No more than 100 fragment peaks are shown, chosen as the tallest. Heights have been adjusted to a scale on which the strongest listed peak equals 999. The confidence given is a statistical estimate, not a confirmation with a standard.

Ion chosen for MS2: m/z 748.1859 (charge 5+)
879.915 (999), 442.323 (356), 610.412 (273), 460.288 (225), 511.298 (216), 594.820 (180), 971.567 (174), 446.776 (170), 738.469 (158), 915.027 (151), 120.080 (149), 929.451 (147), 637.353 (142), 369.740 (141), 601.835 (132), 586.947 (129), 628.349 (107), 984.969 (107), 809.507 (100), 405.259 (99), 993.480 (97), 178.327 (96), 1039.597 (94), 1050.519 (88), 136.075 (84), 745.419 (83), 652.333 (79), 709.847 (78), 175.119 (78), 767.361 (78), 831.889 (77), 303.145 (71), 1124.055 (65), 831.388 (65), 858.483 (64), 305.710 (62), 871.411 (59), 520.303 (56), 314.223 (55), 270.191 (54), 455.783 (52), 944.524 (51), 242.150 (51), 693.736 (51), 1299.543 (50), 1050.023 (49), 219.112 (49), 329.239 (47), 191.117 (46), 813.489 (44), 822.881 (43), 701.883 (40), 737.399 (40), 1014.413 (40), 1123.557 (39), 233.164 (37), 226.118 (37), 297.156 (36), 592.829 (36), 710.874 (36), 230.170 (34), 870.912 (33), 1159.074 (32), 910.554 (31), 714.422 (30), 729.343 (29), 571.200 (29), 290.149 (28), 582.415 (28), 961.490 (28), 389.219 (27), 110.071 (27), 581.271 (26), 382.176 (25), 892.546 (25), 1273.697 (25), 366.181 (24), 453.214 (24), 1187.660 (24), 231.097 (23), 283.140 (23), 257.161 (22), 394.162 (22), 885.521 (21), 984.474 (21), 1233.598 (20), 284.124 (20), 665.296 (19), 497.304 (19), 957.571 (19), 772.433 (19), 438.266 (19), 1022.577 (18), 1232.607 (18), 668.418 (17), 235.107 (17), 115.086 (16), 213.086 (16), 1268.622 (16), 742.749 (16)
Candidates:
* (+229.16)-VLPAQATEYAFAFIQVPQDDDARTDAVDSVVR: firm
Modified residues: a TMT 6/10/11-plex tag on the N-terminus
Theoretical neutral mass: 3735.8947 Da
Share of listed intensity explained: 64%
Bonds covered: 23 of 31
Protein match: Staphylococcal nuclease domain-containing protein 1 (SND1, Q7KZF4)
Precursor neutral mass: 3735.893 Da
Fragment matches: [(175.119, "y1 +R"), (460.288, "y4 +SVV"), (745.419, "y7 +AVD"), (961.490, "y9 +TD"), (594.820, "y11^2 +AR"), (652.333, "y12^2 +D"), (709.847, "y13^2 +D"), (767.361, "y14^2 +D"), (831.388, "y15^2 +Q"), (879.915, "y16^2 +P"), (586.947, "y16^3"), (929.451, "y17^2 +V"), (993.480, "y18^2 +Q"), (1050.023, "y19^2 +I"), (1123.557, "y20^2 +F"), (1159.074, "y21^2 +A"), (1232.607, "y22^2 +F"), (329.239, "b1 +(+229.16)-V"), (442.323, "b2 +L"), (610.412, "b4 +PA"), (738.469, "b5 +Q"), (809.507, "b6 +A"), (910.554, "b7 +T"), (1039.597, "b8 +E"), (1273.697, "b10 +YA"), (257.161, "y2-NH3"), (822.881, "y15-NH3^2"), (870.912, "y16-H2O^2"), (984.474, "y18-H2O^2"), (984.969, "y18-NH3^2"), (892.546, "b7-H2O"), (1022.577, "b8-NH3"), (582.415, "a4"), (191.117, "internal-AF-CO"), (213.086, "internal-TE-H2O"), (219.112, "internal-AF"), (226.118, "internal-PQ"), (231.097, "internal-TE"), (235.107, "internal-YA"), (242.150, "internal-IQ"), (290.149, "internal-AFA"), (297.156, "internal-PAQ"), (366.181, "internal-FAF"), (382.176, "internal-YAF"), (389.219, "internal-FIQ"), (394.162, "internal-TEY"), (453.214, "internal-YAFA"), (571.200, "internal-PQDDD"), (120.080, "F immonium"), (136.075, "Y immonium"), (230.170, "tag ion"), (831.889, "y15^2 iso1"), (871.411, "y16-H2O^2 iso1"), (1050.519, "y19^2 iso1"), (1124.055, "y20^2 iso1")]

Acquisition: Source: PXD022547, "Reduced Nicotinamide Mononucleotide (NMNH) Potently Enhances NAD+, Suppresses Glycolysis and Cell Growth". The material is from Homo sapiens. Conditions of this sample: material: cultured cells. Proteolysis was carried out with trypsin. Fragment spectra were generated by HCD and measured on Orbitrap Fusion Lumos.